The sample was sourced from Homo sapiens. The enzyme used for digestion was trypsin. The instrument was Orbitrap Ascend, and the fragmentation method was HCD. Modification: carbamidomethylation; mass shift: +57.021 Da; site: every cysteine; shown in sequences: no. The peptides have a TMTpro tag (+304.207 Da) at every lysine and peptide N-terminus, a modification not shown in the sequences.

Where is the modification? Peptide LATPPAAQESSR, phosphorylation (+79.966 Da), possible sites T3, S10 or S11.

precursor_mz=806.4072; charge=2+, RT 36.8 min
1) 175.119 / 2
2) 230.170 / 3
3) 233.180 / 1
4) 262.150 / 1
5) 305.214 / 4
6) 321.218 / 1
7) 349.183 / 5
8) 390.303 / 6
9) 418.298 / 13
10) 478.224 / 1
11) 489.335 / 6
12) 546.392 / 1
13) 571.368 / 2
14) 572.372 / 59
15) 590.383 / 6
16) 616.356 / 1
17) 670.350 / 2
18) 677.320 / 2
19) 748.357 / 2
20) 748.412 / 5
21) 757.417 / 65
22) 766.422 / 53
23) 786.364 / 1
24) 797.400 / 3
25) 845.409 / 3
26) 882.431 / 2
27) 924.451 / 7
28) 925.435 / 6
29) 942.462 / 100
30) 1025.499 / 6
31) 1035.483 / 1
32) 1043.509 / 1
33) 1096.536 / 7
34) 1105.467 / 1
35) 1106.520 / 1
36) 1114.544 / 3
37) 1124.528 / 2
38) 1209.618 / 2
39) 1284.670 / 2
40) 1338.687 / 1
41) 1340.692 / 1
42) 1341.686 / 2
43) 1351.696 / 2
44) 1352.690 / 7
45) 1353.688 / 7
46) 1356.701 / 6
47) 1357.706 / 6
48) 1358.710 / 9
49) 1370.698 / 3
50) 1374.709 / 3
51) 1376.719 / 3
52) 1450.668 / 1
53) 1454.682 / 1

The peptide is LAT(ph)PPAAQESSR; the site is T3. Agreement with y_3 at 349.183, y_8 at 845.409 and y_9 at 942.462 is found for T3 but not for S10. A fit to y_3 at 349.183, y_8 at 845.409 and y_9 at 942.462 is obtained with T3 and not with S11.

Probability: 0.99
Assigned peaks: y_1 175.119; y_2 262.150; cleaved tag 305.214; y_3 349.183; a_1 390.303; b_1 418.298; y_4 478.224; b_2 489.335; b_3-H3PO4 572.372; b_3 670.350; y_6 677.320; y_7 748.357; parent-H3PO4 2+ 757.417; parent-H2O 2+ 797.400; y_8 845.409; y_9-H2O 924.451; y_9-NH3 925.435; y_9 942.462; y_10-H3PO4 1025.499; y_11-H3PO4 1096.536; y_10-H2O 1105.467